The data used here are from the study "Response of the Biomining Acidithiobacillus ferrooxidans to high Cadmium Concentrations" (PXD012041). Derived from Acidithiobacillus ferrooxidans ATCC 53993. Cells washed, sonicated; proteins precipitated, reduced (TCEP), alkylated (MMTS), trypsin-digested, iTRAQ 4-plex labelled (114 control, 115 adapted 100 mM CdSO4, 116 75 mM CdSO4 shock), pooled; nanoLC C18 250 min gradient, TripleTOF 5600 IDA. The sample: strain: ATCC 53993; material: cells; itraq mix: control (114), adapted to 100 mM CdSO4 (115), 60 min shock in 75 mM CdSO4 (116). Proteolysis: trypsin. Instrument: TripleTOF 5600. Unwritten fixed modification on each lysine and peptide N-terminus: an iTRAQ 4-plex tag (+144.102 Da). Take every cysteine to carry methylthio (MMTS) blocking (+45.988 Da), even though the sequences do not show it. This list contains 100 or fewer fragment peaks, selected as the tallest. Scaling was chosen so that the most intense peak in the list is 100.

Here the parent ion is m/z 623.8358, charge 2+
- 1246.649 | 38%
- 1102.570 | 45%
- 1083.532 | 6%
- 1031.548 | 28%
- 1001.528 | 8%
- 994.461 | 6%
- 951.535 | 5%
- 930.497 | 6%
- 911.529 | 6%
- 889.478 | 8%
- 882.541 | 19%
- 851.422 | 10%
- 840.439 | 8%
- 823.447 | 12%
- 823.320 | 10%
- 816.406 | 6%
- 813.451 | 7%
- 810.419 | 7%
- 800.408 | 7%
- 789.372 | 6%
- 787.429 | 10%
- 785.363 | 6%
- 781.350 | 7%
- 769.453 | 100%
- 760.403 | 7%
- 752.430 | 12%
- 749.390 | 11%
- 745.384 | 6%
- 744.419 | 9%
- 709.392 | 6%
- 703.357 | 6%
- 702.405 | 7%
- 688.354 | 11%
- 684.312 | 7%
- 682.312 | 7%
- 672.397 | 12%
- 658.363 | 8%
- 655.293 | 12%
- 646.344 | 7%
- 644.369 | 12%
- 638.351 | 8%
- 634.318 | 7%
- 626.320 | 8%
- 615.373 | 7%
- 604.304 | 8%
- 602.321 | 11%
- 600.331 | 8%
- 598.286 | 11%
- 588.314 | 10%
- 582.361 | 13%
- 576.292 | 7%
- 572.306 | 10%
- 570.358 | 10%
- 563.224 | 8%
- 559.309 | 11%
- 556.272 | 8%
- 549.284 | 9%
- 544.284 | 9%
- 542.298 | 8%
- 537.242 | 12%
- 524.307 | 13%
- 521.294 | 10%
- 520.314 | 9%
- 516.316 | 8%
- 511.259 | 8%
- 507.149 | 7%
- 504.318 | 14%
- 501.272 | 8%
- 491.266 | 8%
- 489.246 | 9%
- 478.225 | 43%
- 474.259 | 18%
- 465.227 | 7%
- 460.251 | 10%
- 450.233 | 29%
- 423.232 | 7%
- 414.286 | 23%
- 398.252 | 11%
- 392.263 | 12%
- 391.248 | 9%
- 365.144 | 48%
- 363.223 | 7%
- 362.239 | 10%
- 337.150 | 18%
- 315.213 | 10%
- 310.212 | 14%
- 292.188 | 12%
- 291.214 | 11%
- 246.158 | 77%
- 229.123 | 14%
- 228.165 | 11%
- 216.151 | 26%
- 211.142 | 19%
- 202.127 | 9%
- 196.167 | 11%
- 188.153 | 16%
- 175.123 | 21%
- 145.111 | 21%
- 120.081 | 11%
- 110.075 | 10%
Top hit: ACLPLVVDAR (99%)
PTMs: only the fixed ones
Molecular formula: C51[13C]3H95N14[15N]O14S2
Intensity explained: 36%
Cleavages seen: 7 of 9
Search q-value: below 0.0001
Explained peaks: a1 = 188.153, y2 = 246.158, internal-PLV = 310.212, a2 = 337.150, b2 = 365.144, a3 = 450.233, y4 = 460.251, b3 = 478.225, internal-PLVVD = 524.307, y5-NH3 = 542.298, y5 = 559.309, y6 = 672.397, b5 = 688.354, y7-NH3 = 752.430, y7 = 769.453, b6 = 787.429, y8 = 882.541, b8 = 1001.528, y9 = 1031.548